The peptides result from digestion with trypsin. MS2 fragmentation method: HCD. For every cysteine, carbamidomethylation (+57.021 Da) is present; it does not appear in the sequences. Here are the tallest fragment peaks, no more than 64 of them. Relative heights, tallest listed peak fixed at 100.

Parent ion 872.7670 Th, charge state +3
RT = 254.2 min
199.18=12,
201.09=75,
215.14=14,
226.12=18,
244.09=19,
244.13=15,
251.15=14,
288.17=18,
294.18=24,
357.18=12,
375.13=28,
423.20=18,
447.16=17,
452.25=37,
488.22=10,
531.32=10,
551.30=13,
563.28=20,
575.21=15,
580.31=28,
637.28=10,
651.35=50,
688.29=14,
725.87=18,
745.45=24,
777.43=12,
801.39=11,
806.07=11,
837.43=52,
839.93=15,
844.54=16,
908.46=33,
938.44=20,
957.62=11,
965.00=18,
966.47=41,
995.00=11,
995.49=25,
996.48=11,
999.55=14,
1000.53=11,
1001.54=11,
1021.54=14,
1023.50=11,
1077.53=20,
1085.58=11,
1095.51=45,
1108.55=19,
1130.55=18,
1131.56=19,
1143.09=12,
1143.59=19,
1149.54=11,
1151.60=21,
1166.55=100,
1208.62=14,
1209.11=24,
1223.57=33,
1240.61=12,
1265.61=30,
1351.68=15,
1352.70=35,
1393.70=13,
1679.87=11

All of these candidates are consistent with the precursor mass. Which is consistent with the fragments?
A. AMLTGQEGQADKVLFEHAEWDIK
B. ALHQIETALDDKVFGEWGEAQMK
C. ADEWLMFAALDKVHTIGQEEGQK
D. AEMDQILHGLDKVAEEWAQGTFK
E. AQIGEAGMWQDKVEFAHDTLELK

Choice D (AEMDQILHGLDKVAEEWAQGTFK). Match counts for b and y ions: 0 for A, 0 for B, 0 for C, 27 for D and 3 for E.

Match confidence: 0.99
Fragment ions:
1166.55: y_10
201.09: b_2
837.43: y_7
651.35: y_6
1095.51: y_9
966.47: y_8
452.25: y_4
908.46: y_16++
1223.57: b_11
1265.61: y_11
375.13: internal-MDQ
580.31: y_5
294.18: y_2
563.28: y_5-NH3
938.44: b_8
1143.59: y_20++ M+1
244.09: internal-DQ
1108.55: b_10
725.87: b_13++
965.00: y_17++
423.20: internal-HGLD
447.16: b_4
839.93: y_15++
244.13: internal-DK
575.21: b_5
1351.68: b_12
251.15: internal-LH
1021.54: y_18++
688.29: b_6
1208.62: y_21++
1393.70: y_12
357.18: internal-DQI
1143.09: y_20++
1085.58: y_19++
1149.54: y_10-NH3
806.07: y_21+++
801.39: b_7
488.22: internal-MDQI